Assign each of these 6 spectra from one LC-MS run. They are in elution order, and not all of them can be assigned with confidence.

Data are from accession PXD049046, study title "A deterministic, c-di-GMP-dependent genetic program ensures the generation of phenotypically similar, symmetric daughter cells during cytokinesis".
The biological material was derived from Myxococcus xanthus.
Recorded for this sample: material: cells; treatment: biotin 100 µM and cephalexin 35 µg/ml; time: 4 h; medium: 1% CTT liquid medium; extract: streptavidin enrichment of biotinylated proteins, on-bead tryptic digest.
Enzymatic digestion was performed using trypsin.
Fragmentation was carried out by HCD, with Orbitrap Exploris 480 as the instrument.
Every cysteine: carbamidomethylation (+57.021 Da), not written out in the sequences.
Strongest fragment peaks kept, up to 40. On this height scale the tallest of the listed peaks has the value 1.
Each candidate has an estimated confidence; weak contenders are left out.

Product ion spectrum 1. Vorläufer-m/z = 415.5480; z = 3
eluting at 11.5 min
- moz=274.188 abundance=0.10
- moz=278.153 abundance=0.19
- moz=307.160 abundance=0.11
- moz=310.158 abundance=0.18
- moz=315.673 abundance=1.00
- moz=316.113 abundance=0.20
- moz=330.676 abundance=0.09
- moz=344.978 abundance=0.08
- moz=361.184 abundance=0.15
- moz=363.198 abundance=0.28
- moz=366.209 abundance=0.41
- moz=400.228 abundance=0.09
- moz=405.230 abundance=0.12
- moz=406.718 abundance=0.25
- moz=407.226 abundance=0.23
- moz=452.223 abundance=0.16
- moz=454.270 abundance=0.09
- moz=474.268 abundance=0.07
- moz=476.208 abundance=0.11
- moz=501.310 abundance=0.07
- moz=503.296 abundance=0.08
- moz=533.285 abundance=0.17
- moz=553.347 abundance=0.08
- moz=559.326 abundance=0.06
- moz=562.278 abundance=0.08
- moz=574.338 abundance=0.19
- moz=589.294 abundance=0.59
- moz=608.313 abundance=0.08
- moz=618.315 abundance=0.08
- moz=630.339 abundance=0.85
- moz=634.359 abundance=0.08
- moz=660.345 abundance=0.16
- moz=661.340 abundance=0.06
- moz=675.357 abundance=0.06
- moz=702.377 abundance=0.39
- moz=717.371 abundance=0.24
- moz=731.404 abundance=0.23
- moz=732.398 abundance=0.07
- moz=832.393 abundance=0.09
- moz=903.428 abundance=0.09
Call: IEVAGSTHVGM[+15.9949]K
Confidence: possible, 60%
Not ruled out: none in contention
Explained peaks:
- moz=274.188 abundance=0.10 label=?
- moz=278.153 abundance=0.19 label=?
- moz=307.160 abundance=0.11 label=?
- moz=310.158 abundance=0.18 label=?
- moz=315.673 abundance=1.00 label=?
- moz=316.113 abundance=0.20 label=?
- moz=330.676 abundance=0.09 label=?
- moz=344.978 abundance=0.08 label=?
- moz=361.184 abundance=0.15 label=?
- moz=363.198 abundance=0.28 label=?
- moz=366.209 abundance=0.41 label=?
- moz=400.228 abundance=0.09 label=?
- moz=405.230 abundance=0.12 label=?
- moz=406.718 abundance=0.25 label=?
- moz=407.226 abundance=0.23 label=?
- moz=452.223 abundance=0.16 label=y9^2
- moz=454.270 abundance=0.09 label=?
- moz=474.268 abundance=0.07 label=?
- moz=476.208 abundance=0.11 label=?
- moz=501.310 abundance=0.07 label=?
- moz=503.296 abundance=0.08 label=?
- moz=533.285 abundance=0.17 label=?
- moz=553.347 abundance=0.08 label=?
- moz=559.326 abundance=0.06 label=?
- moz=562.278 abundance=0.08 label=?
- moz=574.338 abundance=0.19 label=?
- moz=589.294 abundance=0.59 label=?
- moz=608.313 abundance=0.08 label=?
- moz=618.315 abundance=0.08 label=?
- moz=630.339 abundance=0.85 label=?
- moz=634.359 abundance=0.08 label=?
- moz=660.345 abundance=0.16 label=?
- moz=661.340 abundance=0.06 label=?
- moz=675.357 abundance=0.06 label=?
- moz=702.377 abundance=0.39 label=?
- moz=717.371 abundance=0.24 label=?
- moz=731.404 abundance=0.23 label=?
- moz=732.398 abundance=0.07 label=?
- moz=832.393 abundance=0.09 label=y8
- moz=903.428 abundance=0.09 label=y9

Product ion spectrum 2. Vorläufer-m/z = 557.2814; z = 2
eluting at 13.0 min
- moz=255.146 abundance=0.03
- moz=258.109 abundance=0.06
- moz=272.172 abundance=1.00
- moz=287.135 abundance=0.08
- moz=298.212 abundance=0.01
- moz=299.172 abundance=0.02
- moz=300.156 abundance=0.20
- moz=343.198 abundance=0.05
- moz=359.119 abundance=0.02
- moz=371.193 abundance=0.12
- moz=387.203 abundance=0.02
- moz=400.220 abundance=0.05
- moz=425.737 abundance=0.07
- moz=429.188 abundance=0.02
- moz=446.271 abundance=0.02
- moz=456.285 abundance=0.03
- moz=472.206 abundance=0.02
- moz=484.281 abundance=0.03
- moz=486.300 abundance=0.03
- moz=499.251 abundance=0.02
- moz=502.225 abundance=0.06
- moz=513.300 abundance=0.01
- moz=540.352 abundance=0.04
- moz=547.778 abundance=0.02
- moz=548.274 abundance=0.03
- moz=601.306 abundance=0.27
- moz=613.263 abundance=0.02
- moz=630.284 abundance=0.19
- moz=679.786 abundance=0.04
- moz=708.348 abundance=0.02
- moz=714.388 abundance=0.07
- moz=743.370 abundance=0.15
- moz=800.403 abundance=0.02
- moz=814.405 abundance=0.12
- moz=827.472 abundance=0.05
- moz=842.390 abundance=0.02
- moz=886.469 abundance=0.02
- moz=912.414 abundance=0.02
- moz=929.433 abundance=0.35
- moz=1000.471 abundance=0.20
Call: IADALQDDPR
Confidence: confident, 99%
Not ruled out: none in contention
Mass error: +1.8 ppm
Explained intensity: 75%
Cleavages seen: 8 of 9
Species: Myxococcus xanthus
Order taken from the database: P9-R10
Explained peaks:
- moz=255.146 abundance=0.03 label=y2-NH3
- moz=258.109 abundance=0.06 label=int(ADA)
- moz=272.172 abundance=1.00 label=y2
- moz=287.135 abundance=0.08 label=?
- moz=298.212 abundance=0.01 label=?
- moz=299.172 abundance=0.02 label=?
- moz=300.156 abundance=0.20 label=b3
- moz=343.198 abundance=0.05 label=a4
- moz=359.119 abundance=0.02 label=int(QDD)
- moz=371.193 abundance=0.12 label=b4
- moz=387.203 abundance=0.02 label=y3
- moz=400.220 abundance=0.05 label=?
- moz=425.737 abundance=0.07 label=?
- moz=429.188 abundance=0.02 label=?
- moz=446.271 abundance=0.02 label=?
- moz=456.285 abundance=0.03 label=a5
- moz=472.206 abundance=0.02 label=int(LQDD)
- moz=484.281 abundance=0.03 label=b5
- moz=486.300 abundance=0.03 label=?
- moz=499.251 abundance=0.02 label=?
- moz=502.225 abundance=0.06 label=y4
- moz=513.300 abundance=0.01 label=?
- moz=540.352 abundance=0.04 label=?
- moz=547.778 abundance=0.02 label=?
- moz=548.274 abundance=0.03 label=precursor-H2O^2
- moz=601.306 abundance=0.27 label=?
- moz=613.263 abundance=0.02 label=y5-NH3
- moz=630.284 abundance=0.19 label=y5
- moz=679.786 abundance=0.04 label=?
- moz=708.348 abundance=0.02 label=?
- moz=714.388 abundance=0.07 label=?
- moz=743.370 abundance=0.15 label=y6
- moz=800.403 abundance=0.02 label=?
- moz=814.405 abundance=0.12 label=y7
- moz=827.472 abundance=0.05 label=?
- moz=842.390 abundance=0.02 label=b8
- moz=886.469 abundance=0.02 label=?
- moz=912.414 abundance=0.02 label=y8-NH3
- moz=929.433 abundance=0.35 label=y8
- moz=1000.471 abundance=0.20 label=y9

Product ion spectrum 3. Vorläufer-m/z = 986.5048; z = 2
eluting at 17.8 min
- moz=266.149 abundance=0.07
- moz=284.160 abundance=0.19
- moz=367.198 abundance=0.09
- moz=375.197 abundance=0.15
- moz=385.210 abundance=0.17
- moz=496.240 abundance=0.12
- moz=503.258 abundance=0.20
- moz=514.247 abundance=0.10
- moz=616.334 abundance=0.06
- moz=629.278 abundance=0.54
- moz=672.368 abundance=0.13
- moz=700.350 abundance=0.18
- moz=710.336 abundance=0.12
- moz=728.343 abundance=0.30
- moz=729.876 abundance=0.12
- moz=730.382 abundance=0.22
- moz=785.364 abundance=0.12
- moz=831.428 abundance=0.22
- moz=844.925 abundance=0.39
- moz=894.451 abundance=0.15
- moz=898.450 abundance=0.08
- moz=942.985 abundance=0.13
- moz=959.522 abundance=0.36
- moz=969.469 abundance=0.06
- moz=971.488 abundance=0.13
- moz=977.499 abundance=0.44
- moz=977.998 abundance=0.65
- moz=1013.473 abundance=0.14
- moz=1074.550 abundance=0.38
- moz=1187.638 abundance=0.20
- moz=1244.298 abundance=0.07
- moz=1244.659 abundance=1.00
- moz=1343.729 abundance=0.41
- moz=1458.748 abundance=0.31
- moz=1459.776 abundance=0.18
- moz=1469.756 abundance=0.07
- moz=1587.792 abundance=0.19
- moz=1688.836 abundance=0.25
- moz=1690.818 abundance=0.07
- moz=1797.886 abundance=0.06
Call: SPVTEDVGLDKTNIQAER
Confidence: confident, 99%
Not ruled out: none in contention
Mass error: +2.1 ppm
Explained intensity: 94%
Cleavages seen: 16 of 17
Order taken from the database: A16-E17
Explained peaks:
- moz=266.149 abundance=0.07 label=b3-H2O
- moz=284.160 abundance=0.19 label=b3
- moz=367.198 abundance=0.09 label=b4-H2O
- moz=375.197 abundance=0.15 label=y3
- moz=385.210 abundance=0.17 label=b4
- moz=496.240 abundance=0.12 label=b5-H2O
- moz=503.258 abundance=0.20 label=y4
- moz=514.247 abundance=0.10 label=b5
- moz=616.334 abundance=0.06 label=y5
- moz=629.278 abundance=0.54 label=b6
- moz=672.368 abundance=0.13 label=y12^2
- moz=700.350 abundance=0.18 label=a7
- moz=710.336 abundance=0.12 label=b7-H2O
- moz=728.343 abundance=0.30 label=b7
- moz=729.876 abundance=0.12 label=y13^2
- moz=730.382 abundance=0.22 label=y6
- moz=785.364 abundance=0.12 label=b8
- moz=831.428 abundance=0.22 label=y7
- moz=844.925 abundance=0.39 label=y15^2
- moz=894.451 abundance=0.15 label=y16^2
- moz=898.450 abundance=0.08 label=b9
- moz=942.985 abundance=0.13 label=y17^2
- moz=959.522 abundance=0.36 label=y8
- moz=969.469 abundance=0.06 label=?
- moz=971.488 abundance=0.13 label=?
- moz=977.499 abundance=0.44 label=precursor-H2O^2
- moz=977.998 abundance=0.65 label=precursor-NH3^2
- moz=1013.473 abundance=0.14 label=b10
- moz=1074.550 abundance=0.38 label=y9
- moz=1187.638 abundance=0.20 label=y10
- moz=1244.298 abundance=0.07 label=?
- moz=1244.659 abundance=1.00 label=y11
- moz=1343.729 abundance=0.41 label=y12
- moz=1458.748 abundance=0.31 label=y13
- moz=1459.776 abundance=0.18 label=?
- moz=1469.756 abundance=0.07 label=b14
- moz=1587.792 abundance=0.19 label=y14
- moz=1688.836 abundance=0.25 label=y15
- moz=1690.818 abundance=0.07 label=?
- moz=1797.886 abundance=0.06 label=b17

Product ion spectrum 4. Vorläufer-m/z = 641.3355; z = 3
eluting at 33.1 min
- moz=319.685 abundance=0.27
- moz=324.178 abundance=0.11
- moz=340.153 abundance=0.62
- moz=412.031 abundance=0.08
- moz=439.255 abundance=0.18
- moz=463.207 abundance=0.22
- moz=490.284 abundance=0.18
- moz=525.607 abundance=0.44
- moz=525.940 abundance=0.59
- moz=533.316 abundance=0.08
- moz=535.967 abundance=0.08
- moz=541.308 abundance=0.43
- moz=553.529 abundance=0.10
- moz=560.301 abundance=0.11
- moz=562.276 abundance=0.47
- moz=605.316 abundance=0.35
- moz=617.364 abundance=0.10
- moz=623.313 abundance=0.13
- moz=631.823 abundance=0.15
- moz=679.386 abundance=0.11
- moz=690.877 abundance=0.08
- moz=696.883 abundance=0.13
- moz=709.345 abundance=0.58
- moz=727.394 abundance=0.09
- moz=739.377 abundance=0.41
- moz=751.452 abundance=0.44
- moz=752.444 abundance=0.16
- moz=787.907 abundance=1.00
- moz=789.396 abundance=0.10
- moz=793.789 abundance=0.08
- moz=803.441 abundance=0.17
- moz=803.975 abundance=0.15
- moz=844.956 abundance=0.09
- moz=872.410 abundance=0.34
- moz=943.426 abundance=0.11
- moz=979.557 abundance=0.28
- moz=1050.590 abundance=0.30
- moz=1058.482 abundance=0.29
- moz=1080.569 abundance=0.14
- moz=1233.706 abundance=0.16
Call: VRDVAPLLDAYFVQCR
Confidence: confident, 99%
Not ruled out: none in contention
Mass error: -1.7 ppm
Explained intensity: 40%
Cleavages seen: 9 of 15
Order taken from the database: V1-A5, Q14-R16
Explained peaks:
- moz=319.685 abundance=0.27 label=b6^2
- moz=324.178 abundance=0.11 label=?
- moz=340.153 abundance=0.62 label=?
- moz=412.031 abundance=0.08 label=?
- moz=439.255 abundance=0.18 label=int(PLLD)
- moz=463.207 abundance=0.22 label=y3
- moz=490.284 abundance=0.18 label=b9^2
- moz=525.607 abundance=0.44 label=?
- moz=525.940 abundance=0.59 label=?
- moz=533.316 abundance=0.08 label=?
- moz=535.967 abundance=0.08 label=?
- moz=541.308 abundance=0.43 label=b5
- moz=553.529 abundance=0.10 label=?
- moz=560.301 abundance=0.11 label=?
- moz=562.276 abundance=0.47 label=y4
- moz=605.316 abundance=0.35 label=?
- moz=617.364 abundance=0.10 label=?
- moz=623.313 abundance=0.13 label=?
- moz=631.823 abundance=0.15 label=?
- moz=679.386 abundance=0.11 label=?
- moz=690.877 abundance=0.08 label=?
- moz=696.883 abundance=0.13 label=?
- moz=709.345 abundance=0.58 label=y5
- moz=727.394 abundance=0.09 label=?
- moz=739.377 abundance=0.41 label=?
- moz=751.452 abundance=0.44 label=b7
- moz=752.444 abundance=0.16 label=?
- moz=787.907 abundance=1.00 label=?
- moz=789.396 abundance=0.10 label=?
- moz=793.789 abundance=0.08 label=?
- moz=803.441 abundance=0.17 label=?
- moz=803.975 abundance=0.15 label=?
- moz=844.956 abundance=0.09 label=?
- moz=872.410 abundance=0.34 label=y6
- moz=943.426 abundance=0.11 label=?
- moz=979.557 abundance=0.28 label=b9
- moz=1050.590 abundance=0.30 label=b10
- moz=1058.482 abundance=0.29 label=y8
- moz=1080.569 abundance=0.14 label=?
- moz=1233.706 abundance=0.16 label=?

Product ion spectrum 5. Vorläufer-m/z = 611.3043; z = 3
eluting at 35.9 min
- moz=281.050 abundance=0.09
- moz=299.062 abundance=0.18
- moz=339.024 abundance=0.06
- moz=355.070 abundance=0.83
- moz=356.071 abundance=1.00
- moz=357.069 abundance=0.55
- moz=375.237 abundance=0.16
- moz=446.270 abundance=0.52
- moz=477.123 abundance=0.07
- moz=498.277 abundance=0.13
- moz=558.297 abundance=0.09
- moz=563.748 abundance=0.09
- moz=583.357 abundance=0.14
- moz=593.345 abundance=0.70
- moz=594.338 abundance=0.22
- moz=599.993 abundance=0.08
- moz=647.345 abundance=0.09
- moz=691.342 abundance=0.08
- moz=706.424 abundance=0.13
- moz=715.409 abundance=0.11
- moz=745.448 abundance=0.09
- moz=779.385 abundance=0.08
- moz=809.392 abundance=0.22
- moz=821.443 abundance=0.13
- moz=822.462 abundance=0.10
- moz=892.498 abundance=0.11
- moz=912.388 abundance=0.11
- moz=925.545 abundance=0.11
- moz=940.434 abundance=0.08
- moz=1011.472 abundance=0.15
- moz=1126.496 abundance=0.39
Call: VDIASHDAMADLFASLR
Confidence: probable, 90%
Not ruled out: none in contention
Mass error: -1.3 ppm
Explained intensity: 39%
Cleavages seen: 7 of 16
Order taken from the database: V1-A8, S15-R17
Explained peaks:
- moz=281.050 abundance=0.09 label=?
- moz=299.062 abundance=0.18 label=?
- moz=339.024 abundance=0.06 label=?
- moz=355.070 abundance=0.83 label=?
- moz=356.071 abundance=1.00 label=?
- moz=357.069 abundance=0.55 label=?
- moz=375.237 abundance=0.16 label=y3
- moz=446.270 abundance=0.52 label=y4
- moz=477.123 abundance=0.07 label=?
- moz=498.277 abundance=0.13 label=?
- moz=558.297 abundance=0.09 label=?
- moz=563.748 abundance=0.09 label=b11^2
- moz=583.357 abundance=0.14 label=?
- moz=593.345 abundance=0.70 label=y5
- moz=594.338 abundance=0.22 label=?
- moz=599.993 abundance=0.08 label=?
- moz=647.345 abundance=0.09 label=?
- moz=691.342 abundance=0.08 label=?
- moz=706.424 abundance=0.13 label=y6
- moz=715.409 abundance=0.11 label=?
- moz=745.448 abundance=0.09 label=?
- moz=779.385 abundance=0.08 label=?
- moz=809.392 abundance=0.22 label=b8
- moz=821.443 abundance=0.13 label=y7
- moz=822.462 abundance=0.10 label=?
- moz=892.498 abundance=0.11 label=y8
- moz=912.388 abundance=0.11 label=?
- moz=925.545 abundance=0.11 label=?
- moz=940.434 abundance=0.08 label=b9
- moz=1011.472 abundance=0.15 label=b10
- moz=1126.496 abundance=0.39 label=b11

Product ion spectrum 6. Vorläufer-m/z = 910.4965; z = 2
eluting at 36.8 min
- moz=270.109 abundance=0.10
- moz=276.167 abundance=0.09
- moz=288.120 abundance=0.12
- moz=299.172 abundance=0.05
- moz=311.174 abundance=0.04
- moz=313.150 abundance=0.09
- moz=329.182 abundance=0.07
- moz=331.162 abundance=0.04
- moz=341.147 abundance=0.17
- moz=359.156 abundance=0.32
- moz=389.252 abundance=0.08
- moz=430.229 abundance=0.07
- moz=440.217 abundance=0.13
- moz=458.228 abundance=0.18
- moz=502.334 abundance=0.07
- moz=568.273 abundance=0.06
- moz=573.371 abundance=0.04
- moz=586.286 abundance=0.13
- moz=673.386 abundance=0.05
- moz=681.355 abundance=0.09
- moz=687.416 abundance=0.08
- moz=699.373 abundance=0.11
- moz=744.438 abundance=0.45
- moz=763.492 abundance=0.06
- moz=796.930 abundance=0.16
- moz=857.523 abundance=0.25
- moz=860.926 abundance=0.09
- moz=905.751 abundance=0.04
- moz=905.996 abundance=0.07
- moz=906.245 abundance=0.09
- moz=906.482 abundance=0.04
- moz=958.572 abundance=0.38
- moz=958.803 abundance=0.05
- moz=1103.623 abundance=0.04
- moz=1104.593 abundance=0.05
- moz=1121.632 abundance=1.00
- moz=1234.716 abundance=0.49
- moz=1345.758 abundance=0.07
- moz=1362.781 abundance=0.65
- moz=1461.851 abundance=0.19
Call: ESAAVQIYTLGNALLTR
Confidence: confident, 99%
Not ruled out: none in contention
Mass error: -3.0 ppm
Explained intensity: 89%
Cleavages seen: 13 of 16
Species: Myxococcus xanthus
Order taken from the database: E1-A3, T16-R17
Explained peaks:
- moz=270.109 abundance=0.10 label=b3-H2O
- moz=276.167 abundance=0.09 label=y2
- moz=288.120 abundance=0.12 label=b3
- moz=299.172 abundance=0.05 label=int(AVQ)
- moz=311.174 abundance=0.04 label=?
- moz=313.150 abundance=0.09 label=?
- moz=329.182 abundance=0.07 label=int(SAAV)
- moz=331.162 abundance=0.04 label=a4
- moz=341.147 abundance=0.17 label=b4-H2O
- moz=359.156 abundance=0.32 label=b4
- moz=389.252 abundance=0.08 label=y3
- moz=430.229 abundance=0.07 label=a5
- moz=440.217 abundance=0.13 label=b5-H2O
- moz=458.228 abundance=0.18 label=b5
- moz=502.334 abundance=0.07 label=y4
- moz=568.273 abundance=0.06 label=b6-H2O
- moz=573.371 abundance=0.04 label=y5
- moz=586.286 abundance=0.13 label=b6
- moz=673.386 abundance=0.05 label=y12-NH3^2
- moz=681.355 abundance=0.09 label=b7-H2O
- moz=687.416 abundance=0.08 label=y6
- moz=699.373 abundance=0.11 label=b7
- moz=744.438 abundance=0.45 label=y7
- moz=763.492 abundance=0.06 label=?
- moz=796.930 abundance=0.16 label=?
- moz=857.523 abundance=0.25 label=y8
- moz=860.926 abundance=0.09 label=?
- moz=905.751 abundance=0.04 label=?
- moz=905.996 abundance=0.07 label=?
- moz=906.245 abundance=0.09 label=?
- moz=906.482 abundance=0.04 label=?
- moz=958.572 abundance=0.38 label=y9
- moz=958.803 abundance=0.05 label=?
- moz=1103.623 abundance=0.04 label=y10-H2O
- moz=1104.593 abundance=0.05 label=y10-NH3
- moz=1121.632 abundance=1.00 label=y10
- moz=1234.716 abundance=0.49 label=y11
- moz=1345.758 abundance=0.07 label=y12-NH3
- moz=1362.781 abundance=0.65 label=y12
- moz=1461.851 abundance=0.19 label=y13